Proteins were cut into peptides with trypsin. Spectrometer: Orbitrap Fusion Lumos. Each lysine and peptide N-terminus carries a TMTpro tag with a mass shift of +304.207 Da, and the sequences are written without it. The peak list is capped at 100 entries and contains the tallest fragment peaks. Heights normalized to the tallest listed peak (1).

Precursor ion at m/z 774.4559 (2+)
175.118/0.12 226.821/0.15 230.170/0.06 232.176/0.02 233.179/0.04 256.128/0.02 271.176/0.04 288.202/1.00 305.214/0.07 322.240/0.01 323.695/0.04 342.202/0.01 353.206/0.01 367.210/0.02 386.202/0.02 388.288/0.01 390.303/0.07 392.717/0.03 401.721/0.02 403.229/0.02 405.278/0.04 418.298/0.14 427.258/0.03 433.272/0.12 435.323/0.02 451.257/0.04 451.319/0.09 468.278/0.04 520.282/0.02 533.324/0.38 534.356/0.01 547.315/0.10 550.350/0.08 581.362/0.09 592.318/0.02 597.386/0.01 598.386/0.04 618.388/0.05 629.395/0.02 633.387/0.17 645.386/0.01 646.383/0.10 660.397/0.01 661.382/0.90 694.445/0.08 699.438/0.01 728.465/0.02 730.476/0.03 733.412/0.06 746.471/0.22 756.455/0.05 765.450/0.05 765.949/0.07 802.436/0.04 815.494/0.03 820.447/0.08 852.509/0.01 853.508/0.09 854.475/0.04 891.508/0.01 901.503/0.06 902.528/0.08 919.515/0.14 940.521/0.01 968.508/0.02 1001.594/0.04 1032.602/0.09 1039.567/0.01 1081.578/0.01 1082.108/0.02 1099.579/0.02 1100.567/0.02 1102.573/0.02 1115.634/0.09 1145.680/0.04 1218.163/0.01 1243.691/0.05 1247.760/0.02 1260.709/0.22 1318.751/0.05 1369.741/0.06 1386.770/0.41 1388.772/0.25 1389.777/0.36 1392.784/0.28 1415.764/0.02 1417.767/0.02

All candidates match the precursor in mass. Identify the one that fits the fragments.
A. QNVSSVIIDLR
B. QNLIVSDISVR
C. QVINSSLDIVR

Select A (QNVSSVIIDLR).

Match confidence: 99%
Ions assigned:
175.12,y1
271.18,y2-NH3
288.20,y2
305.21,cleaved tag
342.20,int IID
386.20,y3-NH3
403.23,y3
405.28,a1
433.27,b1
547.32,b2
618.39,a3
629.40,y5
646.38,b3
728.47,y6
733.41,b4
765.45,p-H2O++
765.95,p-NH3++
802.44,b5-H2O
815.49,y7
820.45,b5
901.50,b6-H2O
902.53,y8
919.52,b6
1001.59,y9
1032.60,b7
1115.63,y10
1145.68,b8
1243.69,b9-NH3
1260.71,b9